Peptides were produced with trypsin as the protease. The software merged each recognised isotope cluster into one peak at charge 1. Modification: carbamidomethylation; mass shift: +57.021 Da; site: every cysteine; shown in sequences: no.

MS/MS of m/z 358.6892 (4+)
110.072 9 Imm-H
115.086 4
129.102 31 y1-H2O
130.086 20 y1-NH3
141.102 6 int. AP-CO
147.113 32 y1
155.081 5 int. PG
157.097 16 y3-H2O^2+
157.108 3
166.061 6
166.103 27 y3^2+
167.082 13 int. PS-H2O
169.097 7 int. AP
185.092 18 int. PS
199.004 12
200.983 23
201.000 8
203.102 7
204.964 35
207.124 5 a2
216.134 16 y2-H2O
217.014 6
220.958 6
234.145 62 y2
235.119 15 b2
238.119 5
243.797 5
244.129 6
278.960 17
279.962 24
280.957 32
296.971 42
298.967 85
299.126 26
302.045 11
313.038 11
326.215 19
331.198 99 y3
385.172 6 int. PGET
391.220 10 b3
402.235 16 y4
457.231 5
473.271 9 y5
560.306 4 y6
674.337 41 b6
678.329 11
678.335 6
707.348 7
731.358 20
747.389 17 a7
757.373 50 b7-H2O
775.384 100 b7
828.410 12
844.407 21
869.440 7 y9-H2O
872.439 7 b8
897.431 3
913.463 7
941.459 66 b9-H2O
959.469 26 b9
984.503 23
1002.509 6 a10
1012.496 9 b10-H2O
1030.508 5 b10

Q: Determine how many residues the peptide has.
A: Length: 14 residues.

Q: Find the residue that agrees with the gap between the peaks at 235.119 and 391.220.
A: Gap of 156.101 observed, consistent with residue mass 156.101 for arginine (R).

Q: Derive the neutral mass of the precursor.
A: That works out to 1430.728 Da: (m/z − 1.00728) × 4.

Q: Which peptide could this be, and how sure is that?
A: PHRPGETPSAAPSK
ID confidence: 99%
Also possible: none found

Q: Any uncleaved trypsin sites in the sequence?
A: No missed sites.

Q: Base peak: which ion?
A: The m/z 775.384 peak is b7, meaning the first 7 residues (PHRPGET), charge 1+.